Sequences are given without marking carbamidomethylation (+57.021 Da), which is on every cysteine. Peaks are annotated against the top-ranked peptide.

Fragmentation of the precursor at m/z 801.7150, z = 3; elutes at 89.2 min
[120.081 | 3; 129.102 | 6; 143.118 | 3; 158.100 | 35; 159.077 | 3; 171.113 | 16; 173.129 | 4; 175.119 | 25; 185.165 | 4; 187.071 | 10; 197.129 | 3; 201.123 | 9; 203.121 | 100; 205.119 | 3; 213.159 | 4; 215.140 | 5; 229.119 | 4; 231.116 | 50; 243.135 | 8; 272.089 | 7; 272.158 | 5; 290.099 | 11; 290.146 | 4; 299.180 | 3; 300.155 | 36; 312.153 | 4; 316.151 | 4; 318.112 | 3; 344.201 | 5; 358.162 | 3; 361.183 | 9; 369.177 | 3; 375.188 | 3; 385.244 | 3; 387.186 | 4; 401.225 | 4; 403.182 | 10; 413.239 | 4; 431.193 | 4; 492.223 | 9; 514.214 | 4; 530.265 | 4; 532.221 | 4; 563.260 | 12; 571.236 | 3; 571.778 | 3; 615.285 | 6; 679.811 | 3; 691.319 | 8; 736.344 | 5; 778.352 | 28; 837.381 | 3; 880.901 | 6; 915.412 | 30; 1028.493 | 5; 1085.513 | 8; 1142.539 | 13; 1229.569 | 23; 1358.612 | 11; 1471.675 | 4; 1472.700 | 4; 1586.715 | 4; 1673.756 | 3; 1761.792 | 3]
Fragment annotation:
- internal-LG-CO, 143.118
- internal-GE-CO, 159.077
- internal-LG, 171.113
- internal-LS-CO, 173.129
- y1, 175.119
- internal-VL-CO, 185.165
- internal-GE, 187.071
- internal-LS, 201.123
- a2, 203.121
- internal-VL, 213.159
- internal-EL-CO, 215.140
- internal-DL, 229.119
- b2, 231.116
- internal-EL, 243.135
- internal-SSD-H2O, 272.089
- internal-SSD, 290.099
- y2, 290.146
- internal-LGE, 300.155
- internal-SDL, 316.151
- internal-MAD, 318.112
- b3, 344.201
- internal-DLE, 358.162
- y3, 361.183
- internal-GELS, 387.186
- b4, 401.225
- internal-LSSD, 403.182
- internal-LGEL, 413.239
- y4, 492.223
- b5, 530.265
- y5, 563.260
- y11++, 571.778
- y12++, 615.285
- y13++, 679.811
- y6, 691.319
- y14++, 736.344
- y7, 778.352
- y16++, 837.381
- y17++, 880.901
- y8, 915.412
- y9, 1028.493
- y10, 1085.513
- y11, 1142.539
- y12, 1229.569
- y13, 1358.612
- y15, 1586.715
- y16, 1673.756
Best match: MVLGELSSDLESGGIHSQAMADR
Assignment confidence: 0.99
Modified residues: none
Elemental formula: C98H163N29O37S2
Monoisotopic mass: 2402.1206 Da
Mass error: +1.1 ppm
Explained intensity: 85%
Cleavages seen: 21 of 22
Stretches of unproven order: M1-V2

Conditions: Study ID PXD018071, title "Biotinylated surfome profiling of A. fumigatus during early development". The origin of the sample is Aspergillus fumigatus CEA10. Recorded for this sample: strain: CEA10; extract: SDS buffer extract. Protease for the digest: trypsin. MS used: Q Exactive HF.